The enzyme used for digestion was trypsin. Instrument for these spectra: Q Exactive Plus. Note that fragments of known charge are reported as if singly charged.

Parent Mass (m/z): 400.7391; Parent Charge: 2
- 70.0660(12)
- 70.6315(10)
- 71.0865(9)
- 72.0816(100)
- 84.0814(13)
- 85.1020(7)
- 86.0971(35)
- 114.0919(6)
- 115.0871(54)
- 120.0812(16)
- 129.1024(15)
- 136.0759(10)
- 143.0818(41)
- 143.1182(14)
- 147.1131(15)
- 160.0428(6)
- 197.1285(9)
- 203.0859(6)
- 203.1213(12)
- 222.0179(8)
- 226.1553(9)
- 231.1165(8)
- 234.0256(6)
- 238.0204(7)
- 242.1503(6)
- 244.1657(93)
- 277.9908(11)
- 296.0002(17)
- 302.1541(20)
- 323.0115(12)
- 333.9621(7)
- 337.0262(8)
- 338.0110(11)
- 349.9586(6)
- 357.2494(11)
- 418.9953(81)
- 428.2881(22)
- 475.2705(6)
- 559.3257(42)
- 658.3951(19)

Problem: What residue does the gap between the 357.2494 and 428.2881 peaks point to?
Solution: Subtraction gives 71.0387, which matches the residue mass of alanine (A) (71.0371).

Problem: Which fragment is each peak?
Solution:
147.1131	y1 +K
244.1657	y2 +P
357.2494	y3 +L
428.2881	y4 +A
559.3257	y5 +M
658.3951	y6 +V
143.0818	b2 +AA
242.1503	b3 +V
129.1024	y1-H2O
226.1553	y2-H2O
115.0871	a2
203.0859	int MA
203.1213	int VM-CO
231.1165	int VM
302.1541	int AVM
70.0660	immonium P
72.0816	immonium V
84.0814	immonium K-NH3
86.0971	immonium L/I

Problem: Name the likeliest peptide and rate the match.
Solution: AAVMALPK 99%